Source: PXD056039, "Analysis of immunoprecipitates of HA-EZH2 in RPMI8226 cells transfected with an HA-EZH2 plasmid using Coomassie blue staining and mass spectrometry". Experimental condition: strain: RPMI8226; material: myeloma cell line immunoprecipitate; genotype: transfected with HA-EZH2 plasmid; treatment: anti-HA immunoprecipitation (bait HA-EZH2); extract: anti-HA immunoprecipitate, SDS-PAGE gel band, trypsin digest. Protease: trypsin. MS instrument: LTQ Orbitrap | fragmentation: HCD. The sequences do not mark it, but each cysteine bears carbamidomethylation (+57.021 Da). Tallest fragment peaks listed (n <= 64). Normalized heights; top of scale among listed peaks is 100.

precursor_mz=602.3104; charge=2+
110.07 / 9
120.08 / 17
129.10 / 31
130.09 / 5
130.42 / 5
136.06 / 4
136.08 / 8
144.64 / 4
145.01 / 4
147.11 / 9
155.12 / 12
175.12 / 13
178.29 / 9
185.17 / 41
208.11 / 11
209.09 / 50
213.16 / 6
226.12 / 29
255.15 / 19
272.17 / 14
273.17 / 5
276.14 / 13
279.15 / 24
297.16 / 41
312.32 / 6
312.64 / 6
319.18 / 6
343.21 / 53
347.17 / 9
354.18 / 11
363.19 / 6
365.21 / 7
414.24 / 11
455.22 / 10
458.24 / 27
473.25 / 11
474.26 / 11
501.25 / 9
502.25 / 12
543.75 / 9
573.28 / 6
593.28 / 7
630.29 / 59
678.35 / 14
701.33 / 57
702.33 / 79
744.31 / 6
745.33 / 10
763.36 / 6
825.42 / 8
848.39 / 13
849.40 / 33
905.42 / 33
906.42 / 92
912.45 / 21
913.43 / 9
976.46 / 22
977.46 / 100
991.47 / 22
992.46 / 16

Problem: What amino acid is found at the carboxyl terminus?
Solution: The residue is arginine (R).

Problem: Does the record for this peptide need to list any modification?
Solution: None.

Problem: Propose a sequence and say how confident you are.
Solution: VKAGFAGDDAPR
Certainty: 98%

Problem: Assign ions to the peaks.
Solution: 630.29 y6, 701.33 y7, 343.21 y3, 905.42 y9, 458.24 y4, 976.46 y10, 255.15 y2-NH3, 120.08 immonium F, 272.17 y2, 848.39 y8, 175.12 y1, 276.14 AGF internal, 347.17 AGFA internal

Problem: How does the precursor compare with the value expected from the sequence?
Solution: The error is +1.5 ppm, given a calculated m/z of 602.3095.